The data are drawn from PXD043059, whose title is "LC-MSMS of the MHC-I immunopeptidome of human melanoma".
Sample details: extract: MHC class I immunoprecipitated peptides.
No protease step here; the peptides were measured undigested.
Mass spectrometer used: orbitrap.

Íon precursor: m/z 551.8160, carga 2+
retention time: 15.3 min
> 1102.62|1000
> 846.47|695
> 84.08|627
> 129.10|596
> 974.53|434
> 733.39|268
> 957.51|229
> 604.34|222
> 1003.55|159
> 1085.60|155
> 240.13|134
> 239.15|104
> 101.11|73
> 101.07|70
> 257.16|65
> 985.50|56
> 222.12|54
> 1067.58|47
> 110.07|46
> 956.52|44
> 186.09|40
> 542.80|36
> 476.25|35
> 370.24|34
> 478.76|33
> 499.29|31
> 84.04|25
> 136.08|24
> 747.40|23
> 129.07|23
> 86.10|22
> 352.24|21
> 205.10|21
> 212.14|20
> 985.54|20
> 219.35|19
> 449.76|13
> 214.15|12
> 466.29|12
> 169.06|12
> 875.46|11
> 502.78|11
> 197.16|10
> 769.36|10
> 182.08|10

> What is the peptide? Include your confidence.
1) KQIEKRDSV - 99%

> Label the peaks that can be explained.
476.25 y4, 604.34 y5, 733.39 y6, 846.47 y7, 974.53 y8, 257.16 b2, 370.24 b3, 499.29 b4, 449.76 b7++, 985.54 b8, 956.52 y8-H2O, 957.51 y8-NH3, 478.76 y8-H2O++, 239.15 b2-H2O, 240.13 b2-NH3, 352.24 b3-H2O, 101.11 a1, 1102.62 p, 84.04 Imm-E-H2O, 84.08 Imm-K-NH3, 86.10 Imm-L/I, 101.07 Imm-Q

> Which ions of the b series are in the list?
b2, b3, b4, b7 and b8.

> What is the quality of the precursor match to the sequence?
Using the theoretical m/z of 551.8144, one obtains an error of +2.9 ppm.

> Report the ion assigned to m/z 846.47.
m/z 846.47 is labelled y7, which refers to the last 7 residues (IEKRDSV), charge 1+.

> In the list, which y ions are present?
y4, y5, y6, y7 and y8.